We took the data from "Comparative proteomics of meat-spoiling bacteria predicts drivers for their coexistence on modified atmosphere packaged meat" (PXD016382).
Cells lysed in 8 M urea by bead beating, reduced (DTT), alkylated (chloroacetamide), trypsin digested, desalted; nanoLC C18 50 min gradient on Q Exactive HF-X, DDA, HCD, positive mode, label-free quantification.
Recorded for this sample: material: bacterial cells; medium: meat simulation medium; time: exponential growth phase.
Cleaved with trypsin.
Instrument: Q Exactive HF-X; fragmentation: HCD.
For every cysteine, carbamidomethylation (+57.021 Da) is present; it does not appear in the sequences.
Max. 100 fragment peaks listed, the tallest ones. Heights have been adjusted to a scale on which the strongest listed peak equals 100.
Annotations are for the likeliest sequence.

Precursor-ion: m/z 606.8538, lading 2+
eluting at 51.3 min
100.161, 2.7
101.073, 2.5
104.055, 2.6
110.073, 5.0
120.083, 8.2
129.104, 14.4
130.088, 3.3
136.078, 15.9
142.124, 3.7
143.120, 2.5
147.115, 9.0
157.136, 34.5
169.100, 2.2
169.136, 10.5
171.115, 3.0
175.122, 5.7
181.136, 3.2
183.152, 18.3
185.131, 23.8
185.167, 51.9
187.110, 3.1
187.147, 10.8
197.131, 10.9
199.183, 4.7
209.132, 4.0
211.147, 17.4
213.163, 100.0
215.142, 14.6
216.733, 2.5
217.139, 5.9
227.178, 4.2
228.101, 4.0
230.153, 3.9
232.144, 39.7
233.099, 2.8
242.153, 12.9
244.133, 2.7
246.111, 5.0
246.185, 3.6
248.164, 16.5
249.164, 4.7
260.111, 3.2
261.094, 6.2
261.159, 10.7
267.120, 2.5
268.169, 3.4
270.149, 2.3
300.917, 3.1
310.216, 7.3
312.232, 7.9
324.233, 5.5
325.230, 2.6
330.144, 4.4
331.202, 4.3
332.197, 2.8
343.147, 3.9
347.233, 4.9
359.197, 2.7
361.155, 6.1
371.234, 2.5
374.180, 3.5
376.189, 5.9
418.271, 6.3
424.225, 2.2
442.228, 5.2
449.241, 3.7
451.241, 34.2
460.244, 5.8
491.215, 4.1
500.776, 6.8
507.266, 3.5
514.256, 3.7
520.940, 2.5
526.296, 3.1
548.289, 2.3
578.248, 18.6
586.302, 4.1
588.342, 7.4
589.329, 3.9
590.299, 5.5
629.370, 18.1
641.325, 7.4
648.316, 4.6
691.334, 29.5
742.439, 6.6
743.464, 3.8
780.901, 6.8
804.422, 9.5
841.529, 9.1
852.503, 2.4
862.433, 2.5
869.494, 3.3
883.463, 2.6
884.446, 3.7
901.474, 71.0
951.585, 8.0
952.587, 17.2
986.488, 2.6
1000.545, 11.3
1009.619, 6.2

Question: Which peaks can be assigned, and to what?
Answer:
* 147.115 = y1
* 261.159 = y2
* 376.189 = y3
* 491.215 = y4
* 578.248 = y5
* 691.334 = y6
* 804.422 = y7
* 901.474 = y8
* 451.241 = y8 2+
* 1000.545 = y9
* 500.776 = y9 2+
* 213.163 = b2
* 312.232 = b3
* 129.104 = y1-H2O
* 130.088 = y1-NH3
* 244.133 = y2-NH3
* 883.463 = y8-H2O
* 884.446 = y8-NH3
* 185.167 = a2
* 169.136 = int. VP-CO
* 183.152 = int. PI-CO
* 197.131 = int. VP
* 199.183 = int. II-CO
* 211.147 = int. PI
* 227.178 = int. II
* 310.216 = int. VPI
* 324.233 = int. PII
* 526.296 = int. PIISD
* 641.325 = int. PIISDD

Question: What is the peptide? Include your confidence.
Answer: LVVPIISDDNK
Confidence in the match: near certain